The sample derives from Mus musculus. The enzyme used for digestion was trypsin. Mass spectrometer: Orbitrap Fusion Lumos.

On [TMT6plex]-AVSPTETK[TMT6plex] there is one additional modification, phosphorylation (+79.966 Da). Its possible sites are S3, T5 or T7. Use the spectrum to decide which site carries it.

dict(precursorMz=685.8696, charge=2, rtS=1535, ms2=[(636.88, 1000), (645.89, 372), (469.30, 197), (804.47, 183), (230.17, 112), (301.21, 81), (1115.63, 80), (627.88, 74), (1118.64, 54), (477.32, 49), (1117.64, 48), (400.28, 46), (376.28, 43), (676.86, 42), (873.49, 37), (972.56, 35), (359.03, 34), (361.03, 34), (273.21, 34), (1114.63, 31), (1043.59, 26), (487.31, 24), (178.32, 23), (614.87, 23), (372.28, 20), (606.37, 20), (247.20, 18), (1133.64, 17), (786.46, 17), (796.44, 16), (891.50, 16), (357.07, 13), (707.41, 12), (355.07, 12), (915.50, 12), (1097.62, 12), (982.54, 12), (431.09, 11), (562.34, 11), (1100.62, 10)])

The modification resides on S3; written in full, [TMT6plex]-AVS[Phospho]PTETK[TMT6plex]. Localization to S3 is in line with y4 at 707.41 and y5 at 804.47; localization to T5 is not. The ions y2 at 477.32, y3 at 606.37 and y5 at 804.47 fit S3 and not T7.

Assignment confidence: 99%
Peak assignments: 636.88 is precursor-H3PO4 2+, 469.30 is b3-H3PO4, 804.47 is y5, 230.17 is intact tag, 301.21 is b1, 477.32 is y2, 400.28 is b2, 376.28 is y1, 676.86 is precursor-H2O 2+, 873.49 is y6-H3PO4, 972.56 is y7-H3PO4, 273.21 is a1, 372.28 is a2, 606.37 is y3, 786.46 is y5-H2O, 796.44 is b6-H3PO4, 707.41 is y4